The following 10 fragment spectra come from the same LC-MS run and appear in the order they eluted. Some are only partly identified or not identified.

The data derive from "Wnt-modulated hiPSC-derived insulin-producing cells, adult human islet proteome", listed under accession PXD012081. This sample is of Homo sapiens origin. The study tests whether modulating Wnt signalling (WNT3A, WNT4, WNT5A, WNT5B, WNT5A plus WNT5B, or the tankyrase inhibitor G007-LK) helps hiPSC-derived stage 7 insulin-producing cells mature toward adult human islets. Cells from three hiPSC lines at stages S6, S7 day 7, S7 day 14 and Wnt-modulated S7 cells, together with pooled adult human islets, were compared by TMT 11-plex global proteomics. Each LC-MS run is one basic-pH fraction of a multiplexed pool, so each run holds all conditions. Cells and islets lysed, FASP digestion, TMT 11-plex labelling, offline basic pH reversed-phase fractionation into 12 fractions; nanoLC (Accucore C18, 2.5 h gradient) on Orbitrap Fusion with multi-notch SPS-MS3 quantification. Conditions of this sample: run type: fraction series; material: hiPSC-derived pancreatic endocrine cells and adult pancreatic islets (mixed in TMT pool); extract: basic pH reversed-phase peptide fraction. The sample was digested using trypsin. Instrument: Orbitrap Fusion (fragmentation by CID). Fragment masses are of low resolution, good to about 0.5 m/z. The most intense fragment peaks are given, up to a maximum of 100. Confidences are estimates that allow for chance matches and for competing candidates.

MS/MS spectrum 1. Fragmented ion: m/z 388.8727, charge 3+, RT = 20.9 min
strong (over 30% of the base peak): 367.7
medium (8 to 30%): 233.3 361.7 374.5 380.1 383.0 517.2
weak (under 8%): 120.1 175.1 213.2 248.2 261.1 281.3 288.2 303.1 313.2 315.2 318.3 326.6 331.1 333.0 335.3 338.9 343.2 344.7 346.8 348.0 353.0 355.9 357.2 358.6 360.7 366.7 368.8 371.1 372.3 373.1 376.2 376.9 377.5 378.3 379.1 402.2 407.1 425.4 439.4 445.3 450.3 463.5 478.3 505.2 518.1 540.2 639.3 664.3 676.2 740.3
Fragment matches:
mz,ion
175.1,y1
288.2,y2
425.4,y3
213.2,y3²⁺
540.2,y4
478.3,b2
439.4,b5²⁺
361.7,b4-H2O²⁺
303.1,a1
383.0,p-H2O³⁺
First choice: [+229.1629]-TFM[+15.9949]DHLR
Match probability: 0.90

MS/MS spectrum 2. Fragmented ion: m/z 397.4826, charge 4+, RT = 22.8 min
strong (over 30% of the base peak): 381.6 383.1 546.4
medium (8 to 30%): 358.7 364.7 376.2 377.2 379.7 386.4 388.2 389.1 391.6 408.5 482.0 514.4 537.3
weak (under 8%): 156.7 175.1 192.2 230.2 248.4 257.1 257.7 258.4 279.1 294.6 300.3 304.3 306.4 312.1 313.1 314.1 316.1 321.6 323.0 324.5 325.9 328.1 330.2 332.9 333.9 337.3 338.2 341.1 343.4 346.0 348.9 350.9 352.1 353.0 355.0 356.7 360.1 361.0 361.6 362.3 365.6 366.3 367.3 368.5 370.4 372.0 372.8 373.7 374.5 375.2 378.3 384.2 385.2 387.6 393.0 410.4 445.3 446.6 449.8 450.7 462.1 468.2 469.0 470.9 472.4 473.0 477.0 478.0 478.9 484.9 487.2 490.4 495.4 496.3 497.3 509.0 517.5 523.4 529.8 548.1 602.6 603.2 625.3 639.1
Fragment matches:
mz,ion
175.1,y1
312.1,y2
383.1,y3
496.3,y4
408.5,b3²⁺
482.0,b4²⁺
546.4,b5²⁺
537.3,b5-H2O²⁺
384.2,y3 isotope
497.3,y4 isotope
First choice: [+229.1629]-LK[+229.1629]DM[+15.9949]ELAHR
Match probability: 0.99

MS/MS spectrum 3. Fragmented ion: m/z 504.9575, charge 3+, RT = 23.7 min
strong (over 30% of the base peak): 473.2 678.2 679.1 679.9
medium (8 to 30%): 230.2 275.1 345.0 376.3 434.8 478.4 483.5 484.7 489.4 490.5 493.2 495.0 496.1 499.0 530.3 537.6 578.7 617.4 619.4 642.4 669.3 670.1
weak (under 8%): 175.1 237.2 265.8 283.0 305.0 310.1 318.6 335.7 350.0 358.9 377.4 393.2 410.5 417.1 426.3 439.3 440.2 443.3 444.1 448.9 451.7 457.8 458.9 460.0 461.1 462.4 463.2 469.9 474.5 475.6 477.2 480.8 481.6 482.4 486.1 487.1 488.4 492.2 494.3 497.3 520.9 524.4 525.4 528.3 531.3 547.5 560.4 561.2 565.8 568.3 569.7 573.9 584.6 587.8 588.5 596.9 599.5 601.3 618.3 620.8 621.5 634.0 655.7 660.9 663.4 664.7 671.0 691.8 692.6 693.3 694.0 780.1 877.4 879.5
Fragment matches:
mz,ion
376.3,y1
473.2,y2
530.3,y3
617.4,y4
877.4,y6
439.3,y6²⁺
275.1,b2²⁺
448.9,b5²⁺
520.9,b7²⁺
619.4,b3-NH3
499.0,p-H2O³⁺
377.4,y1 isotope
First choice: [+229.1629]-YRSPYSGPK[+229.1629]
Match probability: 0.99

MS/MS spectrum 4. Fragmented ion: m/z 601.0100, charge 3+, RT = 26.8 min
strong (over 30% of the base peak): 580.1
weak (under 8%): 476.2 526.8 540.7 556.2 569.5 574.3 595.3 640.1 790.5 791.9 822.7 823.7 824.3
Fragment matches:
mz,ion
640.1,b7²⁺
First choice: [+229.1629]-FK[+229.1629]SEEQAM[+15.9949]K[+229.1629]
Match probability: 0.90

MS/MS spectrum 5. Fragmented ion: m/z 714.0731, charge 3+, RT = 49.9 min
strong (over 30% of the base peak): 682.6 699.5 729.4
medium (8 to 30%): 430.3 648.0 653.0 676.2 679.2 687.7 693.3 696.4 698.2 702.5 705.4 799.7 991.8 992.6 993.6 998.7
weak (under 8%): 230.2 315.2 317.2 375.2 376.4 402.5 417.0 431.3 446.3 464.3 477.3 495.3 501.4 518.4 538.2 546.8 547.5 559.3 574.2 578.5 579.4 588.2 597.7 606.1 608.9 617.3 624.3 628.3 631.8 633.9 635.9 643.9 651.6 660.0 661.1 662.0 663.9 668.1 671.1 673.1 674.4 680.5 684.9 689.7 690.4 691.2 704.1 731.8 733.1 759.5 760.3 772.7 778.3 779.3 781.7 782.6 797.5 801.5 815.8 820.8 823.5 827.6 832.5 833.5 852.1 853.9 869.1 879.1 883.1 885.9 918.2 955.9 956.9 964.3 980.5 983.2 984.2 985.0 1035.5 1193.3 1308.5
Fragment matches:
mz,ion
376.4,y1
477.3,y2
578.5,y3
679.2,y4
733.1,y12²⁺
676.2,b4
998.7,b7-H2O
579.4,y3 isotope
First choice: [+229.1629]-GFLERPSSASTVTTTK[+229.1629]
Match probability: 0.99

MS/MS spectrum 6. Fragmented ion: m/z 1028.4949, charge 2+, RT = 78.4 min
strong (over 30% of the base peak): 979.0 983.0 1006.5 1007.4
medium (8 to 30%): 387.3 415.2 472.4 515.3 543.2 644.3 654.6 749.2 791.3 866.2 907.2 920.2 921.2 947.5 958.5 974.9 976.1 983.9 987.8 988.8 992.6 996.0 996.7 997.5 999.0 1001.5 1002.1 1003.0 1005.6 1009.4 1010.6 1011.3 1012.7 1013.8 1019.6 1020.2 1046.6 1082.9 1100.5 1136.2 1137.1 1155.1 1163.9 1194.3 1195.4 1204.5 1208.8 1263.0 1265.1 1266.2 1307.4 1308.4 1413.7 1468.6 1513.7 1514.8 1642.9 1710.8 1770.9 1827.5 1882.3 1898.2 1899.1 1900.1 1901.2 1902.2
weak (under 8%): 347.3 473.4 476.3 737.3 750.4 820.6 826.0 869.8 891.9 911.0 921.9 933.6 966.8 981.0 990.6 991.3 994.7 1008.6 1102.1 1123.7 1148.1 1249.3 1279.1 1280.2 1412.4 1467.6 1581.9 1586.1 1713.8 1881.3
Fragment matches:
mz,ion
476.3,y4
749.2,y6
976.1,y8
1136.2,y9
1265.1,y10
1412.4,y11
1513.7,y12
415.2,b3
543.2,b5
644.3,b6
791.3,b7
920.2,b8
1194.3,b10
1307.4,b11
1467.6,b12
515.3,a5
1019.6,p-H2O²⁺
921.2,b8 isotope
1195.4,b10 isotope
First choice: [+229.1629]-GGAGATFEC[+57.0215]NIC[+57.0215]LETAR
Match probability: 0.99

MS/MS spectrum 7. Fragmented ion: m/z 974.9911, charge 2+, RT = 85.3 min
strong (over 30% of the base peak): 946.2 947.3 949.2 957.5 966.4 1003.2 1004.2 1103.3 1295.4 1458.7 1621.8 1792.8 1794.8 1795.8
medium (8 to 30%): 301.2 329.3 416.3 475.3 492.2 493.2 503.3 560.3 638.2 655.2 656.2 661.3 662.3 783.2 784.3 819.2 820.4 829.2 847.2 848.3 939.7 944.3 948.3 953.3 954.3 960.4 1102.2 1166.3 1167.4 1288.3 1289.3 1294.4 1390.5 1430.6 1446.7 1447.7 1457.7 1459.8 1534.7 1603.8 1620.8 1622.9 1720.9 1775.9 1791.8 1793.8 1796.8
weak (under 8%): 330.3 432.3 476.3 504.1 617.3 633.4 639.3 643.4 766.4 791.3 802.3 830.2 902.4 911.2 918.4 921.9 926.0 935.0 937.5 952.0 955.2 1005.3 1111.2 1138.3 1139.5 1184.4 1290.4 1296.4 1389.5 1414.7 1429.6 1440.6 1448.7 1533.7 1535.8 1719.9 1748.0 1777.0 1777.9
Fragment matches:
mz,ion
492.2,y4
655.2,y5
783.2,y6
946.2,y7
1003.2,y8
1102.2,y9
1288.3,y10
1389.5,y11
1446.7,y12
329.3,b1
416.3,b2
503.3,b3
560.3,b4
661.3,b5
847.2,b6
1166.3,b9
1294.4,b10
1457.7,b11
829.2,b6-H2O
1440.6,b11-NH3
301.2,a1
819.2,a6
918.4,a7
1138.3,a9
662.3,b5 isotope
830.2,b6-H2O isotope
848.3,b6 isotope
First choice: [+229.1629]-VSSGTWVGYQYPGYR
Match probability: 0.99

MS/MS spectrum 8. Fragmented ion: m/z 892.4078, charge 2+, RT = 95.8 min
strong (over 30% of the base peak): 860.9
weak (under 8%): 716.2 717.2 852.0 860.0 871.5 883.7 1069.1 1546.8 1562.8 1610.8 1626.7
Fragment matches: nothing assigned
First choice: [+229.1629]-NWGEGWGFM[+15.9949]PSDR
Match probability: 0.60
Close rivals: other (prob. 0.40)

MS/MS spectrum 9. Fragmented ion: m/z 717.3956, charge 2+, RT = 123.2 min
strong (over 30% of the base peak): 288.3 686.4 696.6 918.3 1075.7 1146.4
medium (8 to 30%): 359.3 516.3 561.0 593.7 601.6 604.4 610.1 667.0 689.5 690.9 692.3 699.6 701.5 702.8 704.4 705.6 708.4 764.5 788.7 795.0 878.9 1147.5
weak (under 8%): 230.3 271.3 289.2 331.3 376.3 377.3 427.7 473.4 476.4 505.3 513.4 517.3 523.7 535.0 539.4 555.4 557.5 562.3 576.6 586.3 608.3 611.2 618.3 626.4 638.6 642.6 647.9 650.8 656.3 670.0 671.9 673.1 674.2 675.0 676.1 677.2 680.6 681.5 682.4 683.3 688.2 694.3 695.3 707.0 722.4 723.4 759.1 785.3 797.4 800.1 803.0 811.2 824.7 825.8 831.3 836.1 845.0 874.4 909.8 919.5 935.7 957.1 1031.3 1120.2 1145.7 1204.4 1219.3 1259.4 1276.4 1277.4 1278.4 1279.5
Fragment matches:
mz,ion
288.3,y2
516.3,y4
1075.7,y9
359.3,b1
555.4,b3
656.3,b4
918.3,b6
1146.4,b8
271.3,y2-NH3
331.3,a1
708.4,p-H2O²⁺
517.3,y4 isotope
1147.5,b8 isotope
First choice: [+229.1629]-EPVTFDLDIR
Match probability: 0.98

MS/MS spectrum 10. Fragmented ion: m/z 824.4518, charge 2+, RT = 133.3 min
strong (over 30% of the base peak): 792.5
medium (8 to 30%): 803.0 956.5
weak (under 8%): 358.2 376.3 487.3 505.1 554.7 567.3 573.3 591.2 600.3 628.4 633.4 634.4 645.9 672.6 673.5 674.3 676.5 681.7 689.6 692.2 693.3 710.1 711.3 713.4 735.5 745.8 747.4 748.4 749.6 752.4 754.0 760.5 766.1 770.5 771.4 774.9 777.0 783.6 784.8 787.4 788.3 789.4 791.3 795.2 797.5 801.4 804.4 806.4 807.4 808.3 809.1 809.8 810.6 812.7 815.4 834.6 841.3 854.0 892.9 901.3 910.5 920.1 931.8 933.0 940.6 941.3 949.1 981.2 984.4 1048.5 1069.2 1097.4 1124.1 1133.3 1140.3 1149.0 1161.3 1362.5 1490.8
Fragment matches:
mz,ion
692.2,y6
1048.5,y9
487.3,b2
713.4,b4
956.5,b6
789.4,y7-H2O
815.4,p-H2O²⁺
693.3,y6 isotope
First choice: [+229.1629]-QEIIQDLASM[+15.9949]VR
Match probability: 0.90